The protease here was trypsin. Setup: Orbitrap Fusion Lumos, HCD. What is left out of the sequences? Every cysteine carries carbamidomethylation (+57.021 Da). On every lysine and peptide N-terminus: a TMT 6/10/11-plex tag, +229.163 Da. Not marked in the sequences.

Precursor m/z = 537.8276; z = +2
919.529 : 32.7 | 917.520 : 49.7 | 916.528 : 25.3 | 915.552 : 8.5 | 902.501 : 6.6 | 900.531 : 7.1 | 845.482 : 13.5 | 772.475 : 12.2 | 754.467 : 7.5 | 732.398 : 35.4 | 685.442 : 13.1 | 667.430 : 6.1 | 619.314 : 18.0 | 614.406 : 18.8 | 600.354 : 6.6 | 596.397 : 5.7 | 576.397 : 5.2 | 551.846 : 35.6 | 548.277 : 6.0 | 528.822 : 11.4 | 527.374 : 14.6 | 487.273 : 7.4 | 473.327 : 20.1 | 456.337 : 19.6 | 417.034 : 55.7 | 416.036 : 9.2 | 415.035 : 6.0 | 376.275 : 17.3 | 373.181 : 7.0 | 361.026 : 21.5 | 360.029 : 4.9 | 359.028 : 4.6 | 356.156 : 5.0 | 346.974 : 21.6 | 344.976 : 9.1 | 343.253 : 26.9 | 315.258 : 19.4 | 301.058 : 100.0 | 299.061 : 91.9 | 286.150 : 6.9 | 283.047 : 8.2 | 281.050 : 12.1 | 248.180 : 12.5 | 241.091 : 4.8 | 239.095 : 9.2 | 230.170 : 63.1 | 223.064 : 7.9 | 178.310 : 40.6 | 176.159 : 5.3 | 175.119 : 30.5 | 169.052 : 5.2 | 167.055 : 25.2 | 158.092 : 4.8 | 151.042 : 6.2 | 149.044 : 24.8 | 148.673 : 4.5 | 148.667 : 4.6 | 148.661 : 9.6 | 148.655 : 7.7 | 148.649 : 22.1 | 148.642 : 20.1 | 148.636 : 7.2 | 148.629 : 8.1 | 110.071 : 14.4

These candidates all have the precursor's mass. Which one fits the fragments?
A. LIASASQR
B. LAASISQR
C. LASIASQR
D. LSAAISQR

It is A, LIASASQR. Tally of matched b and y ions: 11 for A, 6 for B, 7 for C and 6 for D.

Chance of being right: 99%
Fragment annotation:
  158.092 y1-NH3
  175.119 y1
  230.170 tag ion
  286.150 y2-NH3
  315.258 a1
  343.253 b1
  373.181 y3-NH3
  456.337 b2
  527.374 b3
  528.822 p-H2O²⁺
  548.277 y5
  596.397 b4-H2O
  614.406 b4
  619.314 y6
  667.430 b5-H2O
  685.442 b5
  732.398 y7
  754.467 b6-H2O
  772.475 b6
  900.531 b7